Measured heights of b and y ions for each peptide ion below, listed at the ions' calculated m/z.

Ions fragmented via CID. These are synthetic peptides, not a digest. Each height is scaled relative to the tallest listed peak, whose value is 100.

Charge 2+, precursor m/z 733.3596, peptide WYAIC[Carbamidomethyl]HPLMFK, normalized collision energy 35
<peaks>
294.18=12% [y2]
318.18=2% [y5^2]
350.15=35% [b2]
386.71=1% [y6^2]
416.18=2% [b6^2]
421.19=69% [b3]
425.22=17% [y3]
466.73=6% [y7^2]
521.25=9% [b8^2]
523.27=4% [y8^2]
534.27=14% [b4]
538.31=12% [y4]
558.79=100% [y9^2]
635.36=54% [y5]
640.32=31% [y10^2]
660.31=7% [b10^2]
694.30=9% [b5]
772.42=32% [y6]
831.36=37% [b6]
928.41=12% [b7]
932.45=91% [y7]
1041.50=17% [b8]
1045.53=56% [y8]
1116.57=89% [y9]
1172.54=23% [b9]
1279.63=4% [y10]
1319.61=16% [b10]
</peaks>

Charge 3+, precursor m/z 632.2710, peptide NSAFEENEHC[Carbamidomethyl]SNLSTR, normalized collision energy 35
<peaks>
182.10=1% [y3^2]
202.08=7% [b2]
273.12=9% [b3]
276.17=1% [y2]
295.67=1% [y5^2]
339.18=1% [y6^2]
363.20=2% [y3]
420.19=3% [b4]
476.28=1% [y4]
487.73=2% [y8^2]
529.71=1% [b9^2]
549.23=2% [b5]
552.25=1% [y9^2]
590.33=1% [y5]
609.27=8% [y10^2]
609.73=8% [b10^2]
653.24=1% [b11^2]
673.79=13% [y11^2]
677.36=1% [y6]
678.27=1% [b6]
710.27=1% [b12^2]
738.31=38% [y12^2]
766.81=1% [b13^2]
792.32=1% [b7]
810.32=1% [b14^2]
811.85=100% [y13^2]
837.39=1% [y7]
847.37=66% [y14^2]
860.85=1% [b15^2]
890.88=5% [y15^2]
921.36=1% [b8]
974.45=1% [y8]
1058.42=1% [b9]
1103.49=1% [y9]
1218.45=1% [b10]
1419.52=1% [b12]
</peaks>

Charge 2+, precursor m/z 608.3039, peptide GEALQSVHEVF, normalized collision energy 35
<peaks>
166.09=1% [y1]
187.07=2% [b2]
258.11=4% [b3]
265.15=1% [y2]
359.18=1% [y6^2]
371.19=4% [b4]
394.20=1% [y3]
423.21=1% [y7^2]
476.23=7% [b9^2]
479.75=1% [y8^2]
499.25=6% [b5]
515.27=2% [y9^2]
525.76=100% [b10^2]
531.26=9% [y4]
579.79=2% [y10^2]
586.28=3% [b6]
630.32=2% [y5]
685.35=5% [b7]
717.36=9% [y6]
822.41=2% [b8]
845.42=7% [y7]
951.45=7% [b9]
958.50=2% [y8]
1029.54=4% [y9]
1050.52=57% [b10]
</peaks>

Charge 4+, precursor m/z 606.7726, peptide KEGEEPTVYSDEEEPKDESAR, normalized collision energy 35
<peaks>
175.12=1% [y1]
235.79=1% [y6^3]
246.16=1% [y2]
258.14=1% [b2]
268.14=1% [y7^3]
287.13=1% [b5^2]
289.13=1% [y5^2]
311.15=1% [y8^3]
333.19=1% [y3]
353.18=1% [y6^2]
354.17=1% [y9^3]
386.18=3% [b7^2]
397.18=1% [y10^3]
401.71=5% [y7^2]
435.52=3% [y11^3]
435.71=3% [b8^2]
444.21=3% [b4]
462.23=3% [y4]
464.54=6% [y12^3]
466.23=3% [y8^2]
517.25=5% [b9^2]
518.89=29% [y13^3]
530.75=8% [y9^2]
551.91=18% [y14^3]
560.76=7% [b10^2]
573.25=9% [b5]
577.26=7% [y5]
585.60=21% [y15^3]
595.27=16% [y10^2]
617.95=4% [y16^3]
618.27=4% [b11^2]
652.78=14% [y11^2]
654.95=1% [b17^3]
660.96=1% [y17^3]
670.30=1% [b6]
682.80=1% [b12^2]
696.30=39% [y12^2]
697.97=2% [b18^3]
705.35=2% [y6]
722.98=2% [y19^3]
747.32=2% [b13^2]
750.66=1% [b20^3]
771.35=10% [b7]
777.83=100% [y13^2]
802.41=3% [y7]
827.37=13% [y14^2]
860.37=1% [b15^2]
870.42=11% [b8]
877.89=2% [y15^2]
924.41=2% [b16^2]
926.42=1% [y16^2]
931.45=1% [y8]
981.93=1% [b17^2]
1033.48=1% [b9]
1055.46=1% [y18^2]
1060.49=1% [y9]
1125.48=1% [b20^2]
</peaks>

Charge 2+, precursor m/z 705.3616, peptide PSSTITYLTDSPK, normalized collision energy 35
<peaks>
244.17=4% [y2]
272.12=4% [b3]
331.20=27% [y3]
373.17=5% [b4]
412.21=1% [y7^2]
446.22=4% [y4]
486.26=11% [b5]
519.28=1% [y9^2]
547.27=15% [y5]
569.80=11% [y10^2]
587.30=4% [b6]
613.32=1% [y11^2]
656.84=1% [y12^2]
660.36=19% [y6]
750.37=4% [b7]
823.42=30% [y7]
863.45=5% [b8]
924.47=100% [y8]
964.50=2% [b9]
1037.55=29% [y9]
1079.53=51% [b10]
1138.60=20% [y10]
1166.56=6% [b11]
1225.63=38% [y11]
1263.61=2% [b12]
1312.66=16% [y12]
</peaks>

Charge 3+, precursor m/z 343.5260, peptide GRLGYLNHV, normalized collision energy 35
<peaks>
118.09=3% [y1]
128.08=1% [y2^2]
164.11=1% [b3^2]
185.10=2% [y3^2]
192.62=2% [b4^2]
214.13=1% [b2]
241.64=45% [y4^2]
255.15=3% [y2]
274.15=48% [b5^2]
323.17=16% [y5^2]
327.21=10% [b3]
330.70=100% [b6^2]
369.19=72% [y3]
384.24=9% [b4]
387.72=2% [b7^2]
408.22=2% [y7^2]
456.25=7% [b8^2]
482.27=57% [y4]
486.27=1% [y8^2]
547.30=21% [b5]
645.34=2% [y5]
660.38=1% [b6]
702.36=1% [y6]
774.43=1% [b7]
</peaks>

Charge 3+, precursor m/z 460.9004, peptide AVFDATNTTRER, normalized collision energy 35
<peaks>
171.11=7% [b2]
175.12=1% [y1]
281.16=1% [y4^2]
304.16=1% [y2]
318.18=1% [b3]
331.68=1% [y5^2]
388.70=1% [y6^2]
433.21=1% [b4]
439.23=3% [y7^2]
474.75=3% [y8^2]
504.25=1% [b5]
532.26=9% [y9^2]
539.27=1% [b10^2]
561.31=1% [y4]
603.79=1% [b11^2]
605.79=100% [y10^2]
655.33=1% [y11^2]
662.36=1% [y5]
820.38=1% [b8]
</peaks>

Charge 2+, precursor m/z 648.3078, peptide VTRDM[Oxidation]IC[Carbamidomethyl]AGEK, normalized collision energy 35
<peaks>
201.12=3% [b2]
276.16=8% [y2]
310.15=1% [b5^2]
333.18=36% [y3]
339.17=1% [y6^2]
357.22=12% [b3]
366.69=2% [b6^2]
404.21=41% [y4]
446.70=2% [b7^2]
470.20=1% [y8^2]
472.25=55% [b4]
482.22=4% [b8^2]
510.73=5% [b9^2]
548.25=13% [y9^2]
564.24=57% [y5]
575.26=10% [b10^2]
598.77=16% [y10^2]
619.29=21% [b5]
677.33=14% [y6]
732.37=37% [b6]
824.36=37% [y7]
892.40=36% [b7]
939.39=20% [y8]
963.44=45% [b8]
1020.46=36% [b9]
1095.49=5% [y9]
1149.50=100% [b10]
1196.54=1% [y10]
</peaks>

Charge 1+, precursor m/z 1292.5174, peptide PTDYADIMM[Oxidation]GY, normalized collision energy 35
<peaks>
386.14=6% [y3]
477.20=11% [b4]
517.18=16% [y4]
548.24=34% [b5]
630.26=8% [y5]
663.26=100% [b6]
745.29=11% [y6]
776.35=73% [b7]
816.33=11% [y7]
907.39=58% [b8]
979.39=9% [y8]
1054.42=43% [b9]
1094.42=7% [y9]
1111.44=39% [b10]
1195.46=2% [y10]
</peaks>

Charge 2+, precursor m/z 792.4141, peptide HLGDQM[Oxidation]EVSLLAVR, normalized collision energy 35
<peaks>
251.15=31% [b2]
274.19=3% [y2]
308.17=2% [b3]
345.22=13% [y3]
379.25=1% [y7^2]
414.17=2% [b7^2]
423.20=23% [b4]
458.31=11% [y4]
463.71=1% [b8^2]
507.22=2% [b9^2]
517.29=1% [y9^2]
551.26=8% [b5]
571.39=10% [y5]
581.32=3% [y10^2]
620.31=3% [b11^2]
658.42=32% [y6]
667.34=2% [y12^2]
698.29=5% [b6]
723.88=21% [y13^2]
757.49=21% [y7]
827.34=7% [b7]
886.54=17% [y8]
926.40=10% [b8]
1013.44=4% [b9]
1033.57=11% [y9]
1126.52=6% [b10]
1161.63=27% [y10]
1239.60=10% [b11]
1276.66=7% [y11]
1310.64=4% [b12]
1333.68=100% [y12]
1409.71=9% [b13]
1446.76=7% [y13]
</peaks>

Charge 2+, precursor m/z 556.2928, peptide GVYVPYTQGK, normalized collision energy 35
<peaks>
157.10=1% [b2]
204.13=1% [y2]
320.16=22% [b3]
332.19=1% [y3]
347.18=2% [y6^2]
396.72=1% [y7^2]
419.23=41% [b4]
433.24=1% [y4]
478.25=21% [y8^2]
516.28=1% [b5]
527.78=1% [y9^2]
596.30=1% [y5]
679.34=1% [b6]
693.36=100% [y6]
780.39=1% [b7]
792.43=15% [y7]
908.45=1% [b8]
955.49=8% [y8]
965.47=1% [b9]
</peaks>

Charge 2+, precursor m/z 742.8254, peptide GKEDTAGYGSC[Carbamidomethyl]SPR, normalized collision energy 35
<peaks>
272.17=5% [y2]
315.17=6% [b3]
359.20=6% [y3]
413.68=1% [y7^2]
430.19=20% [b4]
440.20=1% [b9^2]
442.19=1% [y8^2]
477.71=1% [y9^2]
483.71=1% [b10^2]
519.23=8% [y4]
528.23=1% [y10^2]
531.24=8% [b5]
585.75=3% [y11^2]
602.28=19% [b6]
606.27=15% [y5]
607.24=4% [b12^2]
650.27=2% [y12^2]
655.77=1% [b13^2]
659.30=8% [b7]
663.29=82% [y6]
714.31=7% [y13^2]
822.36=30% [b8]
826.35=31% [y7]
879.38=6% [b9]
883.37=100% [y8]
954.41=49% [y9]
966.42=4% [b10]
1055.46=41% [y10]
1126.45=6% [b11]
1170.48=29% [y11]
1213.48=7% [b12]
1299.53=23% [y12]
1310.53=1% [b13]
</peaks>

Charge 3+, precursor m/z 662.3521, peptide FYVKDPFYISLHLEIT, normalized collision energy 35
<peaks>
233.15=4% [y2]
311.14=2% [b2]
327.17=1% [b5^2]
362.19=1% [y3]
363.21=1% [y6^2]
406.73=1% [y7^2]
410.21=1% [b3]
449.23=1% [b7^2]
463.27=2% [y8^2]
475.28=1% [y4]
530.76=4% [b8^2]
538.30=2% [b4]
544.80=3% [y9^2]
587.30=5% [b9^2]
618.34=5% [y10^2]
630.82=4% [b10^2]
653.33=17% [b5]
666.86=1% [y11^2]
687.36=1% [b11^2]
724.38=1% [y12^2]
725.42=1% [y6]
750.38=2% [b6]
755.89=3% [b12^2]
788.42=1% [y13^2]
812.43=5% [b13^2]
812.45=5% [y7]
837.96=3% [y14^2]
876.95=73% [b14^2]
897.45=3% [b7]
919.49=3% [y15^2]
925.54=2% [y8]
933.50=100% [b15^2]
1060.51=2% [b8]
1088.60=1% [y9]
1173.60=1% [b9]
1332.72=1% [y11]
</peaks>